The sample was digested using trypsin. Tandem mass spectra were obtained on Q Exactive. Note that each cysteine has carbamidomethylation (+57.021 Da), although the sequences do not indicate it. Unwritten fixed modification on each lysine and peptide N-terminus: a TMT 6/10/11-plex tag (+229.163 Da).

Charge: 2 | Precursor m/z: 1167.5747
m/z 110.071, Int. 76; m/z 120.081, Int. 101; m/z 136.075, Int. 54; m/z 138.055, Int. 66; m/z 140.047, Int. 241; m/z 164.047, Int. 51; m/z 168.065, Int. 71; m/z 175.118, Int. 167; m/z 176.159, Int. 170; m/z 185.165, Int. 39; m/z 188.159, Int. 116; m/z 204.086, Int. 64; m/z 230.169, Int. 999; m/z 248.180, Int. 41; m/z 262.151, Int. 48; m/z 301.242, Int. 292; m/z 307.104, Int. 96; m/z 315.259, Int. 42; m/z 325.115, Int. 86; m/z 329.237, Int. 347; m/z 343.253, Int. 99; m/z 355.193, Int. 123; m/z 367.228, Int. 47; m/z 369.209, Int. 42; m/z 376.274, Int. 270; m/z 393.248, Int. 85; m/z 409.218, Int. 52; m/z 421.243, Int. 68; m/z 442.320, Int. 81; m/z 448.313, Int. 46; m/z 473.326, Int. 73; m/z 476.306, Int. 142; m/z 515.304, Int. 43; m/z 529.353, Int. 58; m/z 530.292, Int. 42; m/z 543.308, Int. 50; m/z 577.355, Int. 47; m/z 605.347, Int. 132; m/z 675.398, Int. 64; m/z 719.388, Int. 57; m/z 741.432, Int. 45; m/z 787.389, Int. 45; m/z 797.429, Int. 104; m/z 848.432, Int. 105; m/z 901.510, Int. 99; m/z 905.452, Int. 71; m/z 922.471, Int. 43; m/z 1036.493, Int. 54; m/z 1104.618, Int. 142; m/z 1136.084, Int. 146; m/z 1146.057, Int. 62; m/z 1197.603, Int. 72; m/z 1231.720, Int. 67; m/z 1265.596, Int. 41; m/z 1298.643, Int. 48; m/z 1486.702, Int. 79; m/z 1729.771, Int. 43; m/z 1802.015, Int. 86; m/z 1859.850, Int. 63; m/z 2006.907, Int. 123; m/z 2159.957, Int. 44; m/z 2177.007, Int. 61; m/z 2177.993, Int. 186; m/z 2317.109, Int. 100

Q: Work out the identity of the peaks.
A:
| m/z | ion |
|---|---|
| 175.118 | y1 +R |
| 262.151 | y2 +S |
| 409.218 | y3 +F |
| 922.471 | y8 |
| 1197.603 | y11 +GAF |
| 1298.643 | y12 +T |
| 1486.702 | y14 +GM |
| 329.237 | b1 +V |
| 476.306 | b2 +F |
| 605.347 | b3 +E |
| 719.388 | b4 +N |
| 848.432 | b5 +E |
| 905.452 | b6 +G |
| 1036.493 | b7 +M |
| 1265.596 | b10 +TGA |
| 301.242 | a1 |
| 448.313 | a2 |
| 577.355 | a3 |
| 120.081 | immonium F |
| 230.169 | tag ion |

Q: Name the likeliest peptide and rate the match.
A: VFENEGMTGAFTQNAVFSR (confidence 0.99)

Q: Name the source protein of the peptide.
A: Leishmanolysin-like peptidase (NEMVEDRAFT_v1g51000, A7ST90), residues 306 to 324.

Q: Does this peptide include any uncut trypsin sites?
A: No missed cleavages.

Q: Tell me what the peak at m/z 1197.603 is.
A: The ion y11 gives the peak at m/z 1197.603; it corresponds to the last 11 residues (GAFTQNAVFSR), charge 1+.